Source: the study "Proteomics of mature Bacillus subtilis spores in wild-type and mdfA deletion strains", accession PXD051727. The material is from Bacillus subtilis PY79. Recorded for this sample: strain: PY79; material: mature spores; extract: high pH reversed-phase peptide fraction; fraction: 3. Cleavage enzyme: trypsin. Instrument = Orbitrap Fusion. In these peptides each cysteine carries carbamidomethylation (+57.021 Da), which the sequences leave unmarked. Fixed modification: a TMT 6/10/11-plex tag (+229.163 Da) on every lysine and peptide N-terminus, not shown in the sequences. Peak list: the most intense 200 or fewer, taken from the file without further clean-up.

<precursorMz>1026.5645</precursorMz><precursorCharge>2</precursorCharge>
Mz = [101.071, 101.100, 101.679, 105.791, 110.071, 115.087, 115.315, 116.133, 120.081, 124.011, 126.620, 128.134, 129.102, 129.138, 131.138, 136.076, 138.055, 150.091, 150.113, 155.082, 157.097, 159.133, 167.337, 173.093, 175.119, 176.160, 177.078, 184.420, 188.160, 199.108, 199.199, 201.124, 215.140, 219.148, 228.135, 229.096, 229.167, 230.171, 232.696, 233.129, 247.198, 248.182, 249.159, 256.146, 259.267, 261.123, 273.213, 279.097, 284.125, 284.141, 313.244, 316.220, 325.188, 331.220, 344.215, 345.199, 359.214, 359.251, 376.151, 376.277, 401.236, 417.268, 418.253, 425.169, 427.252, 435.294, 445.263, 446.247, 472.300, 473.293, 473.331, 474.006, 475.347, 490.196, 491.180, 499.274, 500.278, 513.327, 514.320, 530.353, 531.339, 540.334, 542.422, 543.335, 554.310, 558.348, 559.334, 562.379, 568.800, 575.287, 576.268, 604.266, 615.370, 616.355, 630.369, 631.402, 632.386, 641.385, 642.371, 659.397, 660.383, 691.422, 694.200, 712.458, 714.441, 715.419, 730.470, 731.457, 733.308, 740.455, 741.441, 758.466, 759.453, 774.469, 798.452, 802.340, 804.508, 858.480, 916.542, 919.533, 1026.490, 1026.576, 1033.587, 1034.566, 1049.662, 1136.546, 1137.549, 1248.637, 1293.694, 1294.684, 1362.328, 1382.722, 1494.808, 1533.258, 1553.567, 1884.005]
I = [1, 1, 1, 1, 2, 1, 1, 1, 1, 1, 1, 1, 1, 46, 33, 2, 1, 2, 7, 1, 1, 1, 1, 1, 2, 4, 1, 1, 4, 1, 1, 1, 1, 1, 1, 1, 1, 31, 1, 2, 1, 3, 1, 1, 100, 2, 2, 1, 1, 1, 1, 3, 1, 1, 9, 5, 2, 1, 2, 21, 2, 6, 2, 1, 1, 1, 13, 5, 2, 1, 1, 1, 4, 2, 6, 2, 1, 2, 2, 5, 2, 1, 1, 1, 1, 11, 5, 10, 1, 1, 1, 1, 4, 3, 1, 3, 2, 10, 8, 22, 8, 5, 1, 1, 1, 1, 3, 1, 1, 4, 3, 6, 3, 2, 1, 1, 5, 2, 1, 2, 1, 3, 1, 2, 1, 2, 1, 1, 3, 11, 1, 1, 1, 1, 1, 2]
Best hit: NTITVPYN[Deamidated]DLESVK (fairly high, 95%)
Modifications: deamidation on N8 | Calculated mass: 2051.1192 Da | Precursor mass error: -2.3 ppm | Bonds covered: 12 of 13 | Source protein: Glutamate-1-semialdehyde 2,1-aminomutase (hemL, P30949) | Taxon: Bacillus subtilis | Observed mass: 2051.114 Da | Order not shown by the fragments: P6-Y7
Explained peaks:
129.138 → tag reporter
131.138 → tag reporter
230.171 → cleaved tag
659.397 → b4
376.277 → y1
445.263 → b2
1294.684 → y9
558.348 → b3
562.379 → y3
641.385 → b4-H2O
344.215 → b1
642.371 → b4-NH3
491.180 → PYN[Deamidated]D internal
417.268 → a2
758.466 → b5
804.508 → y5
691.422 → y4
530.353 → a3
740.455 → b5-H2O
475.347 → y2
1026.576 → p^2
316.220 → a1
730.470 → a5
741.441 → b5-NH3
631.402 → a4
1034.566 → y7
919.533 → y6
136.076 → imm(Y)
376.151 → PYN[Deamidated] internal
733.308 → PYN[Deamidated]DLE internal
1248.637 → b9
427.252 → b2-H2O
1494.808 → y11
540.334 → b3-H2O
604.266 → PYN[Deamidated]DL internal
128.134 → tag reporter
359.251 → y1-NH3